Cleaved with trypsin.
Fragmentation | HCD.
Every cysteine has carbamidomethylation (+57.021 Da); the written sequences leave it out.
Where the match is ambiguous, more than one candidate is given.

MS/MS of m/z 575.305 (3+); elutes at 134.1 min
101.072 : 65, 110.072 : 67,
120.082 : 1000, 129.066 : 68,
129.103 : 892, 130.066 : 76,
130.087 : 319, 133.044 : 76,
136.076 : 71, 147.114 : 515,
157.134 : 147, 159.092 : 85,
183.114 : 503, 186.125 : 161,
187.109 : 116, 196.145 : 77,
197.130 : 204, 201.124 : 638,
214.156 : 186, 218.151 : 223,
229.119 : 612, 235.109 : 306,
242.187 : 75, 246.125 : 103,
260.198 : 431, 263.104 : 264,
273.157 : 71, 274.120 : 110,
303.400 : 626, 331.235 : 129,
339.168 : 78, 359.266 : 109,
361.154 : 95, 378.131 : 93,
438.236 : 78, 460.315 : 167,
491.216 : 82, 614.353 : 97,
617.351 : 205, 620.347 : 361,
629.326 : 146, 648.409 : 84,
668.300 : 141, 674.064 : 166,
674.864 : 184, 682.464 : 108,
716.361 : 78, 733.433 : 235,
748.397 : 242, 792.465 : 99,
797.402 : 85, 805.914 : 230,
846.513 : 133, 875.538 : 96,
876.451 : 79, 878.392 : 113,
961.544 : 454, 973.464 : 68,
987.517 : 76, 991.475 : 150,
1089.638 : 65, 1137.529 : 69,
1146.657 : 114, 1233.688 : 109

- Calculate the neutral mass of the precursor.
  1722.893 Da = 3 × (m/z − 1.00728).

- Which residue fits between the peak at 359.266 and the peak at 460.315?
  gap=101.049; residue=threonine (T); residue mass=101.048

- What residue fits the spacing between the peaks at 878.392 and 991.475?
  For a gap of 113.083, the match is leucine or isoleucine (L/I), with residue mass 113.084.

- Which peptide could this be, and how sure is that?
  LDFDSGKDLLCTVLK, probability 0.99

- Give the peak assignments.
  120.08	imm F
129.10	y1-H2O
130.09	y1-NH3
133.04	imm C(cam)
147.11	y1
186.13	int. GK
201.12	a2
229.12	b2
235.11	int. DF-CO
242.19	y2-H2O
260.20	y2
263.10	int. DF
273.16	int. SGK
359.27	y3
361.15	int. CTV
378.13	int. DFD
460.32	y4
491.22	b4
617.35	y11^2
620.35	y5
674.86	y12^2
733.43	y6
748.40	y13^2
797.40	y14-NH3^2
805.91	y14^2
846.51	y7
878.39	b8
961.54	y8
973.46	b9-H2O
991.48	b9
1089.64	y9
1146.66	y10
1233.69	y11